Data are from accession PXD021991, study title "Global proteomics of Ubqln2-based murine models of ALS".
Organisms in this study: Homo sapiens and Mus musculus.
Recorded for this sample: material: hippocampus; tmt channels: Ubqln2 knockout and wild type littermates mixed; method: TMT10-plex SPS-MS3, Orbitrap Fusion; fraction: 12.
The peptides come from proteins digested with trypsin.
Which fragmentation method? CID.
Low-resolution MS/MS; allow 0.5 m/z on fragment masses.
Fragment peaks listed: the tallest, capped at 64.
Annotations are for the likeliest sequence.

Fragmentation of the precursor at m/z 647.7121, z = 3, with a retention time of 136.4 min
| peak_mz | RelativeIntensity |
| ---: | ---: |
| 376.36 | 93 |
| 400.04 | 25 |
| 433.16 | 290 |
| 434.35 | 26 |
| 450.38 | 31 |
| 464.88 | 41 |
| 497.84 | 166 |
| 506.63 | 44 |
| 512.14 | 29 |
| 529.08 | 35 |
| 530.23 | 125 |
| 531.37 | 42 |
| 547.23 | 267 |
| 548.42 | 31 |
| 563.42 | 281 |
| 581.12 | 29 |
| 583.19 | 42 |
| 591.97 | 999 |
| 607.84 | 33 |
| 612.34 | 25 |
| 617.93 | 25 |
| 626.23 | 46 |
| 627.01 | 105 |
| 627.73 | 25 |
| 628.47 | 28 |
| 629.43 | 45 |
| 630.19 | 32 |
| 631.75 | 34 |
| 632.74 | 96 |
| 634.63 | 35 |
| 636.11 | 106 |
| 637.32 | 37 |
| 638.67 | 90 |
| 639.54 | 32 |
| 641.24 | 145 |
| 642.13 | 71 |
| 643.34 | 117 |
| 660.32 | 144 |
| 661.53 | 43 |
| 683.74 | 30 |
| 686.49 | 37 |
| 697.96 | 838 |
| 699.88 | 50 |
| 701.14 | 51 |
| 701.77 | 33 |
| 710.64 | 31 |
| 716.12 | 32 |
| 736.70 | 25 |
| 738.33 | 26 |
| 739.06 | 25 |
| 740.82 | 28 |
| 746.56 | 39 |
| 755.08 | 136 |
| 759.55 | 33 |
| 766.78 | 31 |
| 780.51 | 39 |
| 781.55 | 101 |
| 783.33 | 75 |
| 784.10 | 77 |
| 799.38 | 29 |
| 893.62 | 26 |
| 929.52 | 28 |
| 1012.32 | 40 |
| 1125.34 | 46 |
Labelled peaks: y1 376.36; y2 433.16; y3 547.23; y4 660.32; y7 929.52; b4 701.14; b7 1012.32; b9++ 591.97; b10++ 641.24; b11++ 697.96; b12++ 755.08; y3-NH3 530.23; y4-NH3 643.34; b7-H2O++ 497.84; b8++ or y9-H2O++ 563.42; b10-H2O++ or b10-NH3++ 632.74; y2 isotope 434.35; y3-NH3 isotope 531.37; y3 isotope 548.42
Rank 1: [TMT6plex]-NNENPTLLGVLNGK[TMT6plex] (very strong, 99%)
Modifications: a TMT 6/10/11-plex tag on the N-terminus and a TMT 6/10/11-plex tag on K14 | Chemical formula: C79[13C]8H147N21[15N]2O26 | Share of listed intensity explained: 67% | Bond coverage: 7 of 13 | Residues whose order the peaks leave open: N1-N4, P5-L7, L8-G9